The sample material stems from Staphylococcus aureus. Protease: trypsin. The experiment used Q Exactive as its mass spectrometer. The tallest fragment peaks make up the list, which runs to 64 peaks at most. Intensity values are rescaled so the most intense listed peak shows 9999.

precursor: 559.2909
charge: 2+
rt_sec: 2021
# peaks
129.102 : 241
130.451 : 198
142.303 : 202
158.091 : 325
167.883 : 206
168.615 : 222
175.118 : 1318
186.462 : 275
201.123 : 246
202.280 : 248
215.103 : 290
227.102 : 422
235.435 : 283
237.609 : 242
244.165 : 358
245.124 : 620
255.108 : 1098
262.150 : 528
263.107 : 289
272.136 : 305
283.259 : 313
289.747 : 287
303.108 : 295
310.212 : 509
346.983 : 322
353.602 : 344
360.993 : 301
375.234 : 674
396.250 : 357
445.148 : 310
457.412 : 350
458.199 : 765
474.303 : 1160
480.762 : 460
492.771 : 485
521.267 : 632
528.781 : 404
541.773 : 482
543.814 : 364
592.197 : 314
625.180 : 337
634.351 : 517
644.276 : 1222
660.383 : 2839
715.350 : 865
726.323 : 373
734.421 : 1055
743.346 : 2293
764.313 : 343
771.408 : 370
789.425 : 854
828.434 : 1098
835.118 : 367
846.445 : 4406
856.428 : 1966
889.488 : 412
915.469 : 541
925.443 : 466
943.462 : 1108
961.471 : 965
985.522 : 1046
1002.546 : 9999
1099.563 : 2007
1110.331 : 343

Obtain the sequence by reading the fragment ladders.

Precursor neutral mass is 1116.567 Da (m/z 559.2909, charge state 2+).

The y series is read from the C-terminus and starts from water plus a proton (19.018):
y1 175.118: +156.100 = R
y2 262.150: +87.032 = S
y3 375.234: +113.084 = L/I
y4 474.303: +99.069 = V
y5 660.383: +186.080 = W
y6 789.425: +129.042 = E
y7 846.445: +57.020 = G
y8 1002.546: +156.101 = R
Delta (MH+ - last y): 115.03 = D

For the b series, read from the N-terminus and start from a proton (1.007):
b2 272.136: +271.129 = a gap consistent with D + R
b? 458.199: +186.063 = a gap consistent with W, or A + D, or E + G
b? 644.276: +186.077 = W
b? 743.346: +99.070 = V
b? 856.428: +113.082 = L/I
b? 943.462: +87.034 = S
Subtract the last b ion from the whole peptide (MH+, less water): 156.10 = R

The peptide DRGEWVISR is the match, with a theoretical mass of 1116.568 Da. The masses do not tell L from I, so that choice is not read from the ladders.

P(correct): 99%
Interpreted peaks: 1002.546 y8 | 846.445 y7 | 660.383 y5 | 743.346 b6 | 856.428 b7 | 175.118 y1 | 644.276 b5 | 474.303 y4 | 943.462 b8 | 255.108 b2-NH3 | 828.434 y7-H2O | 985.522 y8-NH3 | 715.350 a6 | 789.425 y6 | 458.199 b4 | 375.234 y3 | 245.124 y2-NH3 | 915.469 a8 | 262.150 y2 | 492.771 y8-H2O^2+ | 925.443 b8-H2O | 726.323 b6-NH3 | 771.408 y6-H2O | 158.091 y1-NH3 | 272.136 b2 | 201.123 internal-IS